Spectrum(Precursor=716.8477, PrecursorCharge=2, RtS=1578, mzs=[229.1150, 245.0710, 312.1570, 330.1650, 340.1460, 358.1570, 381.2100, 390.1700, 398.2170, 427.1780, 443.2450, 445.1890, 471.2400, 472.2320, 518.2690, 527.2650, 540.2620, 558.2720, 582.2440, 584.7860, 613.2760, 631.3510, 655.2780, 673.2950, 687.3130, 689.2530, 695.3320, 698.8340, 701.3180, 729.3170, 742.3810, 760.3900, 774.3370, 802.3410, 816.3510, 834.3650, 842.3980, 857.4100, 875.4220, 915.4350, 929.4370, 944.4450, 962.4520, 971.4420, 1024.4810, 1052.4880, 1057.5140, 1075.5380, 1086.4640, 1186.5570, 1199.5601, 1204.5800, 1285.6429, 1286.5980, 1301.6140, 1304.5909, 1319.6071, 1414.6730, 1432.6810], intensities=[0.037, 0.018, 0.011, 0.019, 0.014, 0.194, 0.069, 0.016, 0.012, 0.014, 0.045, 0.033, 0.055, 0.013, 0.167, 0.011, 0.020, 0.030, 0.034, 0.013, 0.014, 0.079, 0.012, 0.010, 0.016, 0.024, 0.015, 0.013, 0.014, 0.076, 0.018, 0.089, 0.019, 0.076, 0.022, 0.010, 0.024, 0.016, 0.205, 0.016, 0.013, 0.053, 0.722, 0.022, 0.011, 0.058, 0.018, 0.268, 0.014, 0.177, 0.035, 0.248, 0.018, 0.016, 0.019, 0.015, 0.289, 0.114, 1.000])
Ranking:
1. LDEISDEIHFSK - 99%
Modifications: none
Chemical formula: C63H97N15O23
Error: -5.1 ppm
Intensity explained: 88%
Backbone bonds with an ion: 11 of 11
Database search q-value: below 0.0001
Protein match: T-complex protein 1 subunit epsilon (PDIGIT_LOCUS5019, A0A9W4XNY2)
Position in protein: 153-164
Neutral mass: 1431.681 Da
Labelled peaks:
229.1150 → b2
330.1650 → a3
340.1460 → b3-H2O
358.1570 → b3
381.2100 → y3
398.2170 → int. IHF
443.2450 → a4
445.1890 → int. DEIS
471.2400 → b4
518.2690 → y4
540.2620 → b5-H2O
558.2720 → b5
631.3510 → y5
655.2780 → b6-H2O
673.2950 → b6
742.3810 → y6-H2O
760.3900 → y6
802.3410 → b7
857.4100 → y7-H2O
875.4220 → y7
915.4350 → b8
944.4450 → y8-H2O
962.4520 → y8
1052.4880 → b9
1057.5140 → y9-H2O
1075.5380 → y9
1186.5570 → y10-H2O
1199.5601 → b10
1204.5800 → y10
1286.5980 → b11
1301.6140 → y11-H2O
1319.6071 → y11
1432.6810 → parent

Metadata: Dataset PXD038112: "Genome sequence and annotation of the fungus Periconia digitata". The sample analysed here came from Periconia digitata. Recorded for this sample: strain: Y3 (CNCM I-4278); material: mycelium. The digestion used trypsin. Acquisition was done on timsTOF Pro.